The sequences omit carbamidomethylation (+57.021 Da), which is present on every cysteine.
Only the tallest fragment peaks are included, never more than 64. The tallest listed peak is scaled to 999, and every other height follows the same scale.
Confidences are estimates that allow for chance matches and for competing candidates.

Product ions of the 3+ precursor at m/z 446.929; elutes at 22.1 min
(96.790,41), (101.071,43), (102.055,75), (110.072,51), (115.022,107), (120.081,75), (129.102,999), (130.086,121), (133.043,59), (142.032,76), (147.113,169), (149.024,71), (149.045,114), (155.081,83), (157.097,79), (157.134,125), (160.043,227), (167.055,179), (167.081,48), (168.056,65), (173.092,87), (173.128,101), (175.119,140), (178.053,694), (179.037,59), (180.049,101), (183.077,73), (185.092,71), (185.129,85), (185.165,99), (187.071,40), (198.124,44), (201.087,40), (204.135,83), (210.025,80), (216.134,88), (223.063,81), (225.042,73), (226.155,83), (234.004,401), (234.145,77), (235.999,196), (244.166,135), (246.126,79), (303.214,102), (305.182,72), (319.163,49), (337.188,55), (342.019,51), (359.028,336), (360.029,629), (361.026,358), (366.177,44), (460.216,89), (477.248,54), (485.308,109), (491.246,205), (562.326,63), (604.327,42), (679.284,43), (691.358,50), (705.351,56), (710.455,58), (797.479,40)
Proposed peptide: SKPSAASPKPGALK
Confidence in the match: fairly confident, 90%
Formula: C59H103N17O18
Calculated monoisotopic mass: 1337.7667 Da
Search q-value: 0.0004
Stretches of unproven order: S1-K2, S4-S7, P8-K9, P10-L13
Peak assignments:
- 129.102: y1-H2O
- 130.086: y1-NH3
- 147.113: y1
- 157.097: b3 2+
- 198.124: b2-H2O
- 216.134: b2
- 485.308: y5
- 562.326: y12 2+
- 710.455: y7

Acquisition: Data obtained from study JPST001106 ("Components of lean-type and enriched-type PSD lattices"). Sample conditions: organism: Rattus norvegicus. Cleaved with trypsin. MS instrument: Q Exactive | fragmentation: HCD.